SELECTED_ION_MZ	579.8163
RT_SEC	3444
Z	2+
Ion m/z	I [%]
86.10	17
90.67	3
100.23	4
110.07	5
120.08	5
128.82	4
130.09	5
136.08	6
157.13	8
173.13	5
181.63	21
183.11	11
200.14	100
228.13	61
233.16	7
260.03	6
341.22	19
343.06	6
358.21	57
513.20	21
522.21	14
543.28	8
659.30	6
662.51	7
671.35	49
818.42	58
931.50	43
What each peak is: 358.21 [y_4]; 671.35 [y_8]; 818.42 [y_9]; 931.50 [y_10]; 228.13 [b_2]; 341.22 [b_3]; 130.09 [y_1-NH3]; 200.14 [a_2]; 86.10 [imm. L/I]; 120.08 [imm. F]
Sequence: NIIFGAANPGGK
Conf.: highly likely, 90%
Modified residues: none; Elemental formula: C52H83N15O15; Cleavages seen: 4 of 11; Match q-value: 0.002

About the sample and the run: Sampled organism(s): Arabidopsis thaliana. Digest: trypsin. Which instrument and fragmentation? Orbitrap Fusion and HCD.